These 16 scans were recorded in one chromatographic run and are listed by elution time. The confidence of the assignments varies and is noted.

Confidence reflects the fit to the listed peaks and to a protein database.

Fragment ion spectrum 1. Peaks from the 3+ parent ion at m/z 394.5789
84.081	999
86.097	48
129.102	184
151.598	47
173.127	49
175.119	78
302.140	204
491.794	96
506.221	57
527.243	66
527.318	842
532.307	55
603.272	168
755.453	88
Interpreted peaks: y(1) 175.119 | y(8)^2+ 491.794 | y(9)^2+ 527.318 | imm(K-NH3) 84.081 | imm(L/I) 86.097
First choice: KASLHPLLFR
Conf.: 0.90

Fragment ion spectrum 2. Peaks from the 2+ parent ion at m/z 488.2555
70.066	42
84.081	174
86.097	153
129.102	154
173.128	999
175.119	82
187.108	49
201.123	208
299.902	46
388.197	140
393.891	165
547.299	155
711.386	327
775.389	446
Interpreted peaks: y(1) 175.119 | y(4) 547.299 | y(7) 775.389 | y(7)^2+ 388.197 | b(2) 201.123 | y(7)-CH4SO 711.386 | a(2) 173.128 | imm(P) 70.066 | imm(K-NH3) 84.081 | imm(L/I) 86.097
First choice: SLGGNPM(ox)KR
Conf.: 0.90

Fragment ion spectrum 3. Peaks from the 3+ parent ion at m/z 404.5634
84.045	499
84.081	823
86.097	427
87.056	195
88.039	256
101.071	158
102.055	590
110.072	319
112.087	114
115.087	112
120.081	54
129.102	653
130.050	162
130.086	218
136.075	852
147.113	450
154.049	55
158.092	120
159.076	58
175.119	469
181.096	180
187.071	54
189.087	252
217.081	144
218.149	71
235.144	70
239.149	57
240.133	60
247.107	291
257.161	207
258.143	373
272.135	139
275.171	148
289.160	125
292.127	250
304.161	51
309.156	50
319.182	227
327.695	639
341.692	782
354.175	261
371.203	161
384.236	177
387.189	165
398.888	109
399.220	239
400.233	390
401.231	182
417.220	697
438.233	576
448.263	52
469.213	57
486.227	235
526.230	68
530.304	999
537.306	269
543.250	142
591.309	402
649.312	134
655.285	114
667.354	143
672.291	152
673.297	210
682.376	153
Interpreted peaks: y(1) 175.119 | y(2) 289.160 | y(3) 417.220 | y(4) 530.304 | y(5) 667.354 | b(3) 448.263 | b(5) 682.376 | b(5)^2+ 341.692 | y(1)-NH3 158.092 | y(2)-NH3 272.135 | precursor-NH3^3+ 398.888 | imm(Q-NH3) 84.045 | imm(K-NH3) 84.081 | imm(L/I) 86.097 | imm(N) 87.056 | imm(Q) 101.071 | imm(H) 110.072 | imm(R-NH3) 112.087 | imm(Y) 136.075
First choice: KRYPHLQNR
Conf.: 0.99
Probably co-isolated: KGANDGEVYQK (3+, m/z 403.53): y(1) 147.113 | b(3) 257.161 | y(2) 275.171 | b(4) 371.203 | y(3) 438.233 | b(5) 486.227 | b(6) 543.250 | b(7) 672.291

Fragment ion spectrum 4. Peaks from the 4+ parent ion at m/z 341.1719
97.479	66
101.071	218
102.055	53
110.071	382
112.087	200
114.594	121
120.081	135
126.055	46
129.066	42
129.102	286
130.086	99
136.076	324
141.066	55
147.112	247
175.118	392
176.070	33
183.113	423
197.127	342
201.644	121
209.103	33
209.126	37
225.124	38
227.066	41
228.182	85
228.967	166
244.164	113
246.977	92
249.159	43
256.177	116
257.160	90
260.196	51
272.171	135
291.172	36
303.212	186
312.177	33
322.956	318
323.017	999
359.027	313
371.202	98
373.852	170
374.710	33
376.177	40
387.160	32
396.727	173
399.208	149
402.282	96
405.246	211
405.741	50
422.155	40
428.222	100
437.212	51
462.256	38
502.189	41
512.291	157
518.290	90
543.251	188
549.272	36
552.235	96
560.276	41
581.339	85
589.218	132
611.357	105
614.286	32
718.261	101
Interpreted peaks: y(1) 175.118 | y(2) 303.212 | y(3) 402.282 | y(3)^2+ 201.644 | y(9)^2+ 560.276 | y(9)^3+ 373.852 | y(4)-H2O^2+ 257.160 | b(2)-H2O 225.124 | a(1) 102.055 | imm(R-NH3) 112.087
First choice: ELSDRDDEVKR
Conf.: 0.90

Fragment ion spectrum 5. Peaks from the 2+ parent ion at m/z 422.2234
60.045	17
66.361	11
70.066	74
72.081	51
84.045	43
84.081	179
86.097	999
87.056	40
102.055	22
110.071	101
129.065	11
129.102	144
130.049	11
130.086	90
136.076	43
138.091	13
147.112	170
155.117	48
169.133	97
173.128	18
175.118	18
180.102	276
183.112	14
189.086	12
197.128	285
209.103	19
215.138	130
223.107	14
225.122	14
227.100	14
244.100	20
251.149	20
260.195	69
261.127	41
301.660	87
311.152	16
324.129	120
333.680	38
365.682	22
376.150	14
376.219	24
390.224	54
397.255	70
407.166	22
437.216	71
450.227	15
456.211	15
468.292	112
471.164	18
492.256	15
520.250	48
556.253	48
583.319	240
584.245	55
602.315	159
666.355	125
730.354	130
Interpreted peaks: y(1) 147.112 | y(2) 260.195 | y(3) 397.255 | y(4) 468.292 | y(5) 583.319 | y(6) 730.354 | y(6)^2+ 365.682 | b(2) 261.127 | b(3) 376.150 | b(5) 584.245 | y(1)-H2O 129.102 | y(1)-NH3 130.086 | y(6)-CH4SO 666.355 | y(6)-CH4SO^2+ 333.680 | b(2)-CH4SO 197.128 | b(5)-CH4SO 520.250 | a(5) 556.253 | precursor-CH4SO^2+ 390.224 | AH internal 209.103 | HL internal 251.149 | DAH internal 324.129 | DAHL internal 437.216 | M(ox)DAH internal 471.164 | imm(K-NH3) 84.081 | imm(L/I) 86.097 | imm(H) 110.071
First choice: LM(ox)DAHLK
Conf.: 0.99

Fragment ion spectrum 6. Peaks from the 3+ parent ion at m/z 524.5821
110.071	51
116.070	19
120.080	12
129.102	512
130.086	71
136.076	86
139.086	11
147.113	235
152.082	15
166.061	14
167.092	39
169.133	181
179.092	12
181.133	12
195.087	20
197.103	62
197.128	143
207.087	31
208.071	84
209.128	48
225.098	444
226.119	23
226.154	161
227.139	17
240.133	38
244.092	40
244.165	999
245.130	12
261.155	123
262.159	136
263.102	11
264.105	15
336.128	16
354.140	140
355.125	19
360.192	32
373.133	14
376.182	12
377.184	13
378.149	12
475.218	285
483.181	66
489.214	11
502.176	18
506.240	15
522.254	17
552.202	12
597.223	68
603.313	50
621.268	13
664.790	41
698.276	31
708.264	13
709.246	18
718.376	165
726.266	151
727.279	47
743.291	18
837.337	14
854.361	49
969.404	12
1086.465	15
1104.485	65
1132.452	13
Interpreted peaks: y(1) 147.113 | y(2) 244.165 | y(4) 522.254 | y(6) 718.376 | b(2) 225.098 | b(3) 354.140 | b(4) 483.181 | b(5) 597.223 | b(6) 726.266 | b(7) 854.361 | b(11)^2+ 664.790 | y(1)-H2O 129.102 | y(1)-NH3 130.086 | y(2)-H2O 226.154 | y(2)-NH3 227.139 | y(5)-H2O 603.313 | b(2)-H2O 207.087 | b(3)-H2O 336.128 | b(6)-NH3 709.246 | b(6)-NH3^2+ 355.125 | b(7)-NH3 837.337 | a(2) 197.103 | a(6) 698.276 | PV-CO internal 169.133 | PV internal 197.128 | EN internal 244.092 | PVY internal 360.192 | EEN internal 373.133 | PVYD internal 475.218 | EENE internal 502.176 | imm(H) 110.071 | imm(Y) 136.076
First choice: SHEENEKPVYDPK
Conf.: 0.99

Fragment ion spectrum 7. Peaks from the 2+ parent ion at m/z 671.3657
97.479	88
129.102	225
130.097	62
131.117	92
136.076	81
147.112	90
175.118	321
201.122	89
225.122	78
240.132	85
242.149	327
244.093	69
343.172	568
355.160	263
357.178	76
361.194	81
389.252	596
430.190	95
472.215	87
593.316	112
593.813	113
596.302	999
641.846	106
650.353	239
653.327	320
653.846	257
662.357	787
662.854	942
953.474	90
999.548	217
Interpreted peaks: y(1) 175.118 | y(3) 389.252 | y(8) 999.548 | b(3) 343.172 | b(4) 472.215 | b(8) 953.474 | precursor-H2O^2+ 662.357 | precursor-NH3^2+ 662.854
First choice: ARDERPLDTIR
Conf.: 0.90

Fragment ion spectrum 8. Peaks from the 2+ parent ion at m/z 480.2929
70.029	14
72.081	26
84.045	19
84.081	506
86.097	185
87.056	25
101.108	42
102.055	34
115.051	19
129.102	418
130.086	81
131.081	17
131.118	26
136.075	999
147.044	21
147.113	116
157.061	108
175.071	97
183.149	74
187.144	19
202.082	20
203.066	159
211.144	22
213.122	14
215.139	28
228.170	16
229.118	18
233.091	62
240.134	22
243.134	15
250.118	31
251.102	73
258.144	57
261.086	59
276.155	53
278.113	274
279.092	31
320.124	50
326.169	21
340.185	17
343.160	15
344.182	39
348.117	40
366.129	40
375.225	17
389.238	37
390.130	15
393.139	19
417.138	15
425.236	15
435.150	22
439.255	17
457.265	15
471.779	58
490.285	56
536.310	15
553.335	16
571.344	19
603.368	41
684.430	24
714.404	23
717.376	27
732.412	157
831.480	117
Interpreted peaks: y(1) 147.113 | y(2) 276.155 | y(3) 389.238 | y(4) 490.285 | y(5) 603.368 | y(6) 732.412 | y(7) 831.480 | b(2) 228.170 | b(5) 571.344 | b(6) 684.430 | y(1)-H2O 129.102 | y(1)-NH3 130.086 | y(2)-H2O 258.144 | y(6)-H2O 714.404 | b(2)-NH3 211.144 | b(3)-NH3 340.185 | b(5)-H2O 553.335 | a(1) 101.108 | precursor-NH3^2+ 471.779 | EIT-H2O internal 326.169 | EIT internal 344.182 | EITL internal 457.265 | imm(V) 72.081 | imm(E-H2O) 84.045 | imm(K-NH3) 84.081 | imm(L/I) 86.097 | imm(E) 102.055
First choice: KVEITLEK
Conf.: 0.99

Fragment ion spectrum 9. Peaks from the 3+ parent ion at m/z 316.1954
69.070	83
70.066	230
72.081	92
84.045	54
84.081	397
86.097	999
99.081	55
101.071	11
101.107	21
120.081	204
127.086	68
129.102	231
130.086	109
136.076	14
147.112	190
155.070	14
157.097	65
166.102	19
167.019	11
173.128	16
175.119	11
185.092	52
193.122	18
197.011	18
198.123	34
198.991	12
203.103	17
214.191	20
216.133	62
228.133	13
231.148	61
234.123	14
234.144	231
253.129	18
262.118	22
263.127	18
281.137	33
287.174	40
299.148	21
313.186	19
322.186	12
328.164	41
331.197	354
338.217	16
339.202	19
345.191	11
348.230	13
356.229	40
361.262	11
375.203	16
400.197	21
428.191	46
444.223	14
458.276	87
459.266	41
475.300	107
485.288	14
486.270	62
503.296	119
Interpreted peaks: y(1) 147.112 | y(2) 234.144 | y(3) 331.197 | y(3)^2+ 166.102 | b(3) 356.229 | b(4) 503.296 | y(1)-H2O 129.102 | y(1)-NH3 130.086 | y(2)-H2O 216.133 | y(3)-H2O 313.186 | y(3)-H2O^2+ 157.097 | y(5)-H2O^2+ 287.174 | b(3)-H2O 338.217 | b(3)-NH3 339.202 | b(4)-H2O 485.288 | b(4)-NH3 486.270 | a(1) 101.107 | a(2) 214.191 | a(4) 475.300 | PS internal 185.092 | IN internal 228.133 | NF-CO internal 234.123 | NF internal 262.118 | INF internal 375.203 | imm(P) 70.066 | imm(K-NH3) 84.081 | imm(L/I) 86.097 | imm(F) 120.081
First choice: KINFIPSK
Conf.: 0.99

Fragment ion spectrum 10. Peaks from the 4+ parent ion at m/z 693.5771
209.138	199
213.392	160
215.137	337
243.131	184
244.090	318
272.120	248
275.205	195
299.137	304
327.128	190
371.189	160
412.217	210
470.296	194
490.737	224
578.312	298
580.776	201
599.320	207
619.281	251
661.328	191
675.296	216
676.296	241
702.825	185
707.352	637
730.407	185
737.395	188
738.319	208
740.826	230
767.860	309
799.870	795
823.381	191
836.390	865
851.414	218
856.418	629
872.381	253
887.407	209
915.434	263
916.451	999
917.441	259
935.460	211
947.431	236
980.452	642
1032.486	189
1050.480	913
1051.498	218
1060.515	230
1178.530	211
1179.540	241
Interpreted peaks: y(2) 275.205 | y(5) 578.312 | y(6) 707.352 | y(7) 836.390 | y(8) 935.460 | y(9) 1050.480 | y(10) 1178.530 | y(14)^2+ 767.860 | b(7) 851.414 | b(8) 980.452 | b(8)^2+ 490.737 | b(10)^2+ 619.281 | b(13)^2+ 740.826 | y(8)-H2O 917.441 | y(9)-H2O 1032.486 | y(10)-H2O^2+ 580.776 | y(15)-NH3^2+ 823.381 | y(16)-H2O^2+ 887.407 | EI-CO internal 215.137 | EI internal 243.131 | QD internal 244.090 | y(10) 13C 1179.540
First choice: VKEHDEIEEQGDALQDVEESSEKK
Conf.: 0.90

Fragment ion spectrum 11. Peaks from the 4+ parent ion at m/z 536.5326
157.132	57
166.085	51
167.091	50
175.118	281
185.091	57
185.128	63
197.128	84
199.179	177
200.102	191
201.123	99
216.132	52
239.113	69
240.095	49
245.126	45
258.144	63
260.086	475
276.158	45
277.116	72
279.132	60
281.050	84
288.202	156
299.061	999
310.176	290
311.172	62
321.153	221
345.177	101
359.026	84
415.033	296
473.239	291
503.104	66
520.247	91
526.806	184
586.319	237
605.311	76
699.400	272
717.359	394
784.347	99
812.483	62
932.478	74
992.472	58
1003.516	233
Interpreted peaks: y(2) 310.176 | y(3) 473.239 | y(5) 717.359 | y(7) 932.478 | y(8) 1003.516 | b(2) 200.102 | b(3)-NH3 311.172
First choice: AQKEAEEQLIASKPFYYK
Conf.: 0.90

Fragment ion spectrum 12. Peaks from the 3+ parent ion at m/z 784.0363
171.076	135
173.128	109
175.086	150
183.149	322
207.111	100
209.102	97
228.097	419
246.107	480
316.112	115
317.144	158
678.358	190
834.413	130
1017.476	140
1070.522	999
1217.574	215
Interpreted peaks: y(9) 1070.522 | y(10) 1217.574 | y(18)^2+ 1017.476 | b(3) 246.107 | b(4) 317.144 | b(2)-H2O 171.076 | b(3)-H2O 228.097 | DEA internal 316.112
First choice: TSGAPIGSFDEAFPTENDNKPR
Conf.: 0.60

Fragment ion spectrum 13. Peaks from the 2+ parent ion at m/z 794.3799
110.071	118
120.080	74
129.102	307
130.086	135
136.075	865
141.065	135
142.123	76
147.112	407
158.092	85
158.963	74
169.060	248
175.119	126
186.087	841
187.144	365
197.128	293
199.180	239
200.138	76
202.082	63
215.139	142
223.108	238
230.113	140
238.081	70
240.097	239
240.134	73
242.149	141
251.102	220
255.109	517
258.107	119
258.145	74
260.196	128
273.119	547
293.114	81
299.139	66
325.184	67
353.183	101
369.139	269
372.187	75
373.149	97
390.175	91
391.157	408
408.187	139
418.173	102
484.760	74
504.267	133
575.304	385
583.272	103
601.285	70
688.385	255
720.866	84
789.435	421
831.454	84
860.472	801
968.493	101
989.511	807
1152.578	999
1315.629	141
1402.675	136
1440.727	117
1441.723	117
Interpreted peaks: y(1) 147.112 | y(2) 260.196 | y(4) 504.267 | y(5) 575.304 | y(6) 688.385 | y(7) 789.435 | y(8) 860.472 | y(9) 989.511 | y(10) 1152.578 | y(11) 1315.629 | y(12) 1402.675 | b(2) 186.087 | b(3) 273.119 | y(1)-H2O 129.102 | y(1)-NH3 130.086 | b(2)-NH3 169.060 | b(3)-H2O 255.109 | b(4)-H2O 418.173 | a(2) 158.092 | TL-CO internal 187.144 | TL-H2O internal 197.128 | NS internal 202.082 | TL internal 215.139 | SY-CO internal 223.108 | SY internal 251.102 | YE internal 293.114 | imm(Y) 136.075
First choice: ANSYYEATLADELK
Conf.: 0.99

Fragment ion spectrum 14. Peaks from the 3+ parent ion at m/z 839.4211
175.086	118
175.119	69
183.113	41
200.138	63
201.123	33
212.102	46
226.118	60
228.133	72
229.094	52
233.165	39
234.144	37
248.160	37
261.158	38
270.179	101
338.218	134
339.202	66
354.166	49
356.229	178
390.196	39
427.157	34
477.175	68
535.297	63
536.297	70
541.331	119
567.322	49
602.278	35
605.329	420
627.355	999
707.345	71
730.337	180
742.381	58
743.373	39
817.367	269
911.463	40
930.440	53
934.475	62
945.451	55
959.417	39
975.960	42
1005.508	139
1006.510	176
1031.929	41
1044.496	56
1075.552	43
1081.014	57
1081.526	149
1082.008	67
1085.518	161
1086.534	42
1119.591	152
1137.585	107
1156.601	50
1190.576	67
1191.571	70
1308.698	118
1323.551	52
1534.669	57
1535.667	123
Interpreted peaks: y(1) 175.119 | y(6) 627.355 | y(7) 742.381 | y(10) 1085.518 | y(19)^2+ 1081.014 | b(3) 356.229 | b(5) 567.322 | b(16)^2+ 945.451 | b(2)-NH3 226.118 | b(3)-H2O 338.218 | b(3)-NH3 339.202
First choice: KNIPNPFEDFTKDDIDPGAINR
Conf.: 0.90
Probably co-isolated: FLEGQEYYEEALNISPDQDQK (3+, m/z 839.39): b(2) 261.158 | y(3) 390.196 | y(6) 730.337 | y(7) 817.367 | y(9) 1044.496

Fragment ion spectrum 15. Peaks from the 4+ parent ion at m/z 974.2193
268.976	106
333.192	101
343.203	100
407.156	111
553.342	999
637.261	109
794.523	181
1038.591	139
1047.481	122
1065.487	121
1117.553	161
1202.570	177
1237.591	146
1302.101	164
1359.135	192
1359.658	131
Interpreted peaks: y(3) 343.203 | y(5) 553.342 | y(7) 794.523 | y(9) 1038.591 | y(22)^2+ 1237.591 | y(23)^2+ 1302.101 | b(5) 637.261 | b(9) 1065.487 | b(9)-H2O 1047.481 | YNE internal 407.156
First choice: MVYNEESIVLLEASNDDDAFLEDKDEDIKPIAPR
Conf.: 0.60

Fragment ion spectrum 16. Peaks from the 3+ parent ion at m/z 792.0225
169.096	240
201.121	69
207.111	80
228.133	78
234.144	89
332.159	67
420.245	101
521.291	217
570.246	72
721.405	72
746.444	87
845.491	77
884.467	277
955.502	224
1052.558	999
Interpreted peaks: y(2) 234.144 | y(4) 420.245 | y(5) 521.291 | y(7) 721.405 | y(8) 884.467 | y(9) 955.502 | y(10) 1052.558 | PA internal 169.096 | TV internal 201.121 | PAY internal 332.159
First choice: IGSNAYC(mmts)FSAC(mmts)LPAYTVTSVSK
Conf.: 0.90

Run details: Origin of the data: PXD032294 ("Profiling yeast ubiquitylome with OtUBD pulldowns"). Sample origin: Saccharomyces cerevisiae. Conditions of this sample: material: whole cell lysate, affinity pulldown eluate; medium: YPD; time: mid-exponential phase. The digest was prepared with trypsin. Spectra from Q Exactive.